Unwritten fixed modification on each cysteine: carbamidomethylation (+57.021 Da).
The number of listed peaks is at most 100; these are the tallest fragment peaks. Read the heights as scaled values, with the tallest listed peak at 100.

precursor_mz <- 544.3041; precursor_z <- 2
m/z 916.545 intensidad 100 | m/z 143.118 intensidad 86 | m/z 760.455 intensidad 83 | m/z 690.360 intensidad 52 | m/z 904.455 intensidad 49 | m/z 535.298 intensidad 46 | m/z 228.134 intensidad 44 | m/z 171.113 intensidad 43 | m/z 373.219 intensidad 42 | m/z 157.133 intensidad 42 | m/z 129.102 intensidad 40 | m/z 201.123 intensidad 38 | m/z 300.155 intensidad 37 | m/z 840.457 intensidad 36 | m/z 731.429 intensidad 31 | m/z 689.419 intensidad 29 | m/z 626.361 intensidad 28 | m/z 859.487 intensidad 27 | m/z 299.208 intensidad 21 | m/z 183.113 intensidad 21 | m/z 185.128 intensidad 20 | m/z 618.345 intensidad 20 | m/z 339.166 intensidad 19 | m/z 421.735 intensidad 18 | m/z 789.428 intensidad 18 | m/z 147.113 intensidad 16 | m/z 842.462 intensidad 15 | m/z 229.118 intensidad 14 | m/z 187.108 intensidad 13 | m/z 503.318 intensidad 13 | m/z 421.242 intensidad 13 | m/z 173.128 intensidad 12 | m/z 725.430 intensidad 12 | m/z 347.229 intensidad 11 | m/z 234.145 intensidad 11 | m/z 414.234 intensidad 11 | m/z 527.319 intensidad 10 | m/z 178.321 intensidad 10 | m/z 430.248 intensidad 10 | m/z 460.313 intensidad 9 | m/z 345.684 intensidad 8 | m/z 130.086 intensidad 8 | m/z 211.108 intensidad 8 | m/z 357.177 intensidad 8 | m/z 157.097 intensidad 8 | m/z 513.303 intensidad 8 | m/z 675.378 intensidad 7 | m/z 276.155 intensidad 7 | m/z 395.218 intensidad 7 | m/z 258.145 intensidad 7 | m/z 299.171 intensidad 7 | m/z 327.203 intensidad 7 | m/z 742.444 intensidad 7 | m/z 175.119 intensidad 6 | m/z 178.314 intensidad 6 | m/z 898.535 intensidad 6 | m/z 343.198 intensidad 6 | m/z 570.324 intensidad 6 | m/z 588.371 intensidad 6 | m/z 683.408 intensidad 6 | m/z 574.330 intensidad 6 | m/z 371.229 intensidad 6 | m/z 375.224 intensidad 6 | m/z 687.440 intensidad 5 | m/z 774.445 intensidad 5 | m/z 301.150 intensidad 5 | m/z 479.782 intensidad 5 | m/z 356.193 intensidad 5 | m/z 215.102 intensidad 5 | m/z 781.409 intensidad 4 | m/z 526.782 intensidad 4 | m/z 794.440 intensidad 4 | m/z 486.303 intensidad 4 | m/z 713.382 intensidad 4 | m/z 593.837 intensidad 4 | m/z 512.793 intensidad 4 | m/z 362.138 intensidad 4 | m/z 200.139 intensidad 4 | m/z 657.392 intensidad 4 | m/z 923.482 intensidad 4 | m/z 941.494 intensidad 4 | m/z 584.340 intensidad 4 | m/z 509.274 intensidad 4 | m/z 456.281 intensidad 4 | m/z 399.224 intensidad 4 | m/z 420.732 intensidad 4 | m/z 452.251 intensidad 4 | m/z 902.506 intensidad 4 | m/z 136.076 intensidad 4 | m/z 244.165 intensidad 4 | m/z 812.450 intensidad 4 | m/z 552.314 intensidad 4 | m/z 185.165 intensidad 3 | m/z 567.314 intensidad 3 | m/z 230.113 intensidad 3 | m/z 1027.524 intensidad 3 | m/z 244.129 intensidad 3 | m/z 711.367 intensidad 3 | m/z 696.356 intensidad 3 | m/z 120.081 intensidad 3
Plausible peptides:
1. EVQLDKVEK (99%)
Modifications: none | Precursor mass error: +1.4 ppm | Matched intensity: 28% | Cleavages seen: 8 of 8 | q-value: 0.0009 | Measured neutral mass: 1086.594 Da | Stretches of unproven order: none
Identified fragments:
129.102	y1-H2O
130.086	y1-NH3
147.113	y1
201.123	a2
211.108	b2-H2O
229.118	b2
258.145	y2-H2O
276.155	y2
339.166	b3-H2O
343.198	int DKV
357.177	b3
375.224	y3
421.242	y7-H2O++
421.735	y7-NH3++
430.248	y7++
452.251	b4-H2O
456.281	int LDKV
479.782	y8++
503.318	y4
535.298	prec-H2O++
618.345	y5
696.356	b6-NH3
713.382	b6
731.429	y6
794.440	b7-H2O
812.450	b7
842.462	y7-NH3
859.487	y7
923.482	b8-H2O
941.494	b8

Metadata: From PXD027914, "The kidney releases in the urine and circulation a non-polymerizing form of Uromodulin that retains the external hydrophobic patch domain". Immunoprecipitation with anti-THP+EHP antibody; urea denaturation, TCEP reduction, chloroacetamide alkylation, PNGase F deglycosylation, trypsin/LysC or chymotrypsin digestion, C18 cleanup; Orbitrap Fusion Lumos (CID or EThcD) or Exploris 480 with FAIMS. Experimental condition: organism: Homo sapiens; method: Orbitrap Fusion Lumos, trypsin digest, EThcD. The sample was digested using trypsin. Fragmented by HCD.